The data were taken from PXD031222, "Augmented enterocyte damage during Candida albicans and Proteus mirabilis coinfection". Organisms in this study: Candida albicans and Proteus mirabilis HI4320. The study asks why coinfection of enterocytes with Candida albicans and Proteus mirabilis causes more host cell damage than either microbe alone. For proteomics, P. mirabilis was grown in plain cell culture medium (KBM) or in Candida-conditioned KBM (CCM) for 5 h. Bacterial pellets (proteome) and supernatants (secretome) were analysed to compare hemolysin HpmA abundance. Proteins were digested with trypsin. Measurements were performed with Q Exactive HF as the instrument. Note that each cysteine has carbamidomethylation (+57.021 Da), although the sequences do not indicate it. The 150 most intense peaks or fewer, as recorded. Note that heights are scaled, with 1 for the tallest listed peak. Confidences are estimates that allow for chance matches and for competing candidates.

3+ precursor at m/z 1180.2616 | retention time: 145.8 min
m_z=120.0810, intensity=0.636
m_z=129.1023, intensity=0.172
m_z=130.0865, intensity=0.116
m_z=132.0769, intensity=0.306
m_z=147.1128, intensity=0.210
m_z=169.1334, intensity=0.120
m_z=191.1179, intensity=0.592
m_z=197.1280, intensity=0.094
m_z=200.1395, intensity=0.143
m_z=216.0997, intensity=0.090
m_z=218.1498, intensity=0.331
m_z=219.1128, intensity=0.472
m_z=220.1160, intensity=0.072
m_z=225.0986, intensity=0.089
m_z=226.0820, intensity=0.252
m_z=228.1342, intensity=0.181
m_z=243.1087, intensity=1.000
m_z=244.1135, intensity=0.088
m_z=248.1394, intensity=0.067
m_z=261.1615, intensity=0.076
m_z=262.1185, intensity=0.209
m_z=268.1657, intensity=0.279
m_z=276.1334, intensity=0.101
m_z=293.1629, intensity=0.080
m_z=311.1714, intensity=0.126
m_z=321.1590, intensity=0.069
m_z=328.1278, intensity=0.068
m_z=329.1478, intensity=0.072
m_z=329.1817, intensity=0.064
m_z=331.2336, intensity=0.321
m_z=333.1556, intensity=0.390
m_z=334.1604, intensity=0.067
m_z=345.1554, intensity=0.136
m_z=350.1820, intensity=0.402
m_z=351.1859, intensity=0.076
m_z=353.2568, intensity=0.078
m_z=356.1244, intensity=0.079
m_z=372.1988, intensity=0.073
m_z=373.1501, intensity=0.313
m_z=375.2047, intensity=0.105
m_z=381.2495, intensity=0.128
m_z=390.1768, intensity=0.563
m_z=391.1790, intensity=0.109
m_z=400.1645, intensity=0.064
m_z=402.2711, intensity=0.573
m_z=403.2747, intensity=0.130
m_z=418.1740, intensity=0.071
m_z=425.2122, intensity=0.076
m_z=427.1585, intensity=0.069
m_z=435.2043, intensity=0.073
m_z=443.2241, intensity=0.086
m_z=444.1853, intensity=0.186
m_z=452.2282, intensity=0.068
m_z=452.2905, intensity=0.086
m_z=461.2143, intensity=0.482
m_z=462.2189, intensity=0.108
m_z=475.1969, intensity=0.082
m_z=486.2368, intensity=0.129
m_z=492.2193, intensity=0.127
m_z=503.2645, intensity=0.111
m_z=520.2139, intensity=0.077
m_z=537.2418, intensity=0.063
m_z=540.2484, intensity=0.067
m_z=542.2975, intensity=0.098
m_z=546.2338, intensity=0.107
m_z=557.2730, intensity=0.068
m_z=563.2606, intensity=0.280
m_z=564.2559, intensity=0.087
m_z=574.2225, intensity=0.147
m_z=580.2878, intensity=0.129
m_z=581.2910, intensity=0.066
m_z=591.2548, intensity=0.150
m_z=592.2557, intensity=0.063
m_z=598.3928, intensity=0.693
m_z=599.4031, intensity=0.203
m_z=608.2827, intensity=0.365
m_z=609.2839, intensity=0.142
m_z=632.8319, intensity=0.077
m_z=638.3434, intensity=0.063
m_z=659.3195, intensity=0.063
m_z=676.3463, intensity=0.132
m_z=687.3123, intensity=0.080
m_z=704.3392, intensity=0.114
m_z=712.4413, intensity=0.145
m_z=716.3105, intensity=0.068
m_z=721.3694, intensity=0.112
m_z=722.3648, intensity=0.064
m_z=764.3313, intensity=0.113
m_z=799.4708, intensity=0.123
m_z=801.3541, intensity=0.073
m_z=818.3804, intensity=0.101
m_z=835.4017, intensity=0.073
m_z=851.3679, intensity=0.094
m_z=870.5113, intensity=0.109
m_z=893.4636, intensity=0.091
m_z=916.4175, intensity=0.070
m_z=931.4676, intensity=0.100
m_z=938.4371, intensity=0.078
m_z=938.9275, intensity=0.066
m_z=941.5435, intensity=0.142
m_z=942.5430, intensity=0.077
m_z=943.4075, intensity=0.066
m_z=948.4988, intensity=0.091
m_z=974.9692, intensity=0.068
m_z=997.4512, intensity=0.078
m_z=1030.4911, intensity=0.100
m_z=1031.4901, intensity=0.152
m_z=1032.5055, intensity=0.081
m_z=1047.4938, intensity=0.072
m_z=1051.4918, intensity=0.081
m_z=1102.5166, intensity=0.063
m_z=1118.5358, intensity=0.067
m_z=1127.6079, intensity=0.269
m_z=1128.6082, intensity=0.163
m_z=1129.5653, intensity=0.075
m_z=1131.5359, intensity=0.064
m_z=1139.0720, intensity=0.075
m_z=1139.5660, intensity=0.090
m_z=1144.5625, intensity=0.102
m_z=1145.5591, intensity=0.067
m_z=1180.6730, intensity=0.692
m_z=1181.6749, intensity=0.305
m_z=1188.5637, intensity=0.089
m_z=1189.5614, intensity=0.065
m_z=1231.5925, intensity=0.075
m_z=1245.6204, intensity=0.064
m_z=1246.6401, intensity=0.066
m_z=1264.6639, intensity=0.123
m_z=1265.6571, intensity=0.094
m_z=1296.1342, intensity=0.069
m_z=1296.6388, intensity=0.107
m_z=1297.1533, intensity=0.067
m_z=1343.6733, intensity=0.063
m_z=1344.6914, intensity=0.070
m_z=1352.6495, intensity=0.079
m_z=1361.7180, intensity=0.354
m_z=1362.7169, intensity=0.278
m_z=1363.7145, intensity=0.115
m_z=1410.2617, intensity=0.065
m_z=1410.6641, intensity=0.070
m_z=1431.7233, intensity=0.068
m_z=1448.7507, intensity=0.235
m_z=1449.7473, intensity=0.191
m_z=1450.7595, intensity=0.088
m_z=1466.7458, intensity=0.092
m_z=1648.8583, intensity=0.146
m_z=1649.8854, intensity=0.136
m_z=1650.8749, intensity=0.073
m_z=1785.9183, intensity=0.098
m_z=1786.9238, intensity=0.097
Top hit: AFNQFLNLTNVAEQYHSISPHGEAASNPVALAK (prob. 0.99)
Molecular formula: C158H240N44O49 | Theoretical neutral mass: 3537.7641 Da | Mass error: -0.3 ppm | Bonds covered: 24 of 32 | Organism: Proteus mirabilis | Neutral mass: 3537.763 Da
Peak assignments:
- imm(F), 120.0810
- y1-H2O, 129.1023
- y1-NH3, 130.0865
- y1, 147.1128
- int PV-CO, 169.1334
- a2, 191.1179
- int PV, 197.1280
- y2-H2O, 200.1395
- int TN, 216.0997
- y2, 218.1498
- b2, 219.1128
- b2+i, 220.1160
- int HS, 225.0986
- int LN, 228.1342
- int NQ, 243.1087
- int NQ+i, 244.1135
- int QF-CO, 248.1394
- int FL, 261.1615
- int FN, 262.1185
- int PVA, 268.1657
- int QF, 276.1334
- int NPV, 311.1714
- int AEQ, 329.1478
- int NLT, 329.1817
- y3, 331.2336
- b3, 333.1556
- b3+i, 334.1604
- int FLN, 375.2047
- int PVAL, 381.2495
- int FNQ, 390.1768
- int FNQ+i, 391.1790
- y4, 402.2711
- y4+i, 403.2747
- int HSIS, 425.2122
- int NLTN, 443.2241
- b4-NH3, 444.1853
- b4, 461.2143
- b4+i, 462.2189
- int PHGEA, 492.2193
- int NQFL, 503.2645
- int FNQF, 537.2418
- int PHGEAA, 563.2606
- a5, 580.2878
- a5+i, 581.2910
- b5-NH3, 591.2548
- b5-NH3+i, 592.2557
- y6, 598.3928
- b5, 608.2827
- b5+i, 609.2839
- y13(2+), 632.8319
- b6-NH3, 704.3392
- y7, 712.4413
- b6, 721.3694
- y8, 799.4708
- b7-NH3, 818.3804
- b7, 835.4017
- y9, 870.5113
- y18(2+), 893.4636
- b8-NH3, 931.4676
- y10, 941.5435
- y10+i, 942.5430
- b8, 948.4988
- y12, 1127.6079
- y12+i, 1128.6082
- y22(2+), 1139.0720
- y22(2+)+i, 1139.5660
- y24(2+), 1245.6204
- y13-H2O, 1246.6401
- y13, 1264.6639
- y13+i, 1265.6571
- y25(2+), 1296.1342
- y25(2+)+i, 1296.6388
- y26-H2O(2+), 1343.6733
- y14-NH3, 1344.6914
- y14, 1361.7180
- y14+i, 1362.7169
- y14+2i, 1363.7145
- y15-NH3, 1431.7233
- y15, 1448.7507
- y15+i, 1449.7473
- y15+2i, 1450.7595
- y17, 1648.8583
- y18, 1785.9183
- y18+i, 1786.9238